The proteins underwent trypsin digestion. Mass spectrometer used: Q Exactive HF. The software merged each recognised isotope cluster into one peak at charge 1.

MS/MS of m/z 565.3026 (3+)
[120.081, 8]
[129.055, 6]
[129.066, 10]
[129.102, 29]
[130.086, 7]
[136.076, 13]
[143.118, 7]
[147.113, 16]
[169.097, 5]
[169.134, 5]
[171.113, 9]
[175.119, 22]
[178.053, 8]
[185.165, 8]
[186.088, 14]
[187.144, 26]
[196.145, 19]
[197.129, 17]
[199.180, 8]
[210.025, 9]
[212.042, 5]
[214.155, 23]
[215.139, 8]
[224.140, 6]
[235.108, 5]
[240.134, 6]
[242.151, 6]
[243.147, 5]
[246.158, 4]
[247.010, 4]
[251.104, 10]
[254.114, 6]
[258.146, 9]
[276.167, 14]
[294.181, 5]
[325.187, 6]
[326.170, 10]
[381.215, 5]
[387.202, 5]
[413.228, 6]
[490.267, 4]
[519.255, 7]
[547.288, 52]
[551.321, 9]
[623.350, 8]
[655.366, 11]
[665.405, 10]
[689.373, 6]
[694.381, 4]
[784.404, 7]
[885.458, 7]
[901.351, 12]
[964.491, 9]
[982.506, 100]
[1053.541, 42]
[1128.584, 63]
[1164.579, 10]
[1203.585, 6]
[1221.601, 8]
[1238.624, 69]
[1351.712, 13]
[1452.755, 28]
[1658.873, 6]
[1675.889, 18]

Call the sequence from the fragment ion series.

The precursor appears at m/z 565.3026 with charge 3+; its neutral mass is 1692.886 Da.

y ladder from the C-terminus, baseline water + proton = 19.018:
y1 175.119: +156.101 = R
y2 276.167: +101.048 = T
y3 413.228: +137.061 = H
y5 655.366: +242.138 = maybe E + L/I, or K + N; order not shown
y6 784.404: +129.038 = E
y7 885.458: +101.054 = T
y8 982.506: +97.048 = P
y9 1053.541: +71.035 = A
y11 1238.624: +185.083 = maybe A + N, or G + Q; order not shown
y12 1351.712: +113.088 = L/I
y13 1452.755: +101.043 = T
Step from the final y ion to the whole peptide (MH+): 241.14 = maybe L/I + Q; order not shown

That gives <gap 241.14>TL<gap 185.083>APTE<gap 242.138>HTR; these steps do not settle the rest. Leu and Ile weigh the same, so both are written L.

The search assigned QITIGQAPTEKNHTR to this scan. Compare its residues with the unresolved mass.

- QI: calculated 241.143, observed 241.14
- GQ: calculated 185.080, observed 185.083
- KN: calculated 242.138, observed 242.138
The peptide's calculated mass is 1692.891 Da.

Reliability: firm, 99%
Fragment matches:
143.118 int. IG-CO
169.097 int. AP
171.113 int. IG
175.119 y1
186.088 int. GQ
187.144 int. IT-CO
197.129 int. IT-H2O
214.155 a2
215.139 int. IT
224.140 b2-H2O
240.134 int. EK-H2O
242.151 b2
243.147 int. KN
258.146 int. EK
276.167 y2
325.187 b3-H2O
326.170 b3-NH3
413.228 y3
623.350 b6-H2O
655.366 y5
694.381 b7-H2O
784.404 y6
885.458 y7
964.491 y8-H2O
982.506 y8
1053.541 y9
1164.579 y10-NH3
1221.601 y11-NH3
1238.624 y11
1351.712 y12
1452.755 y13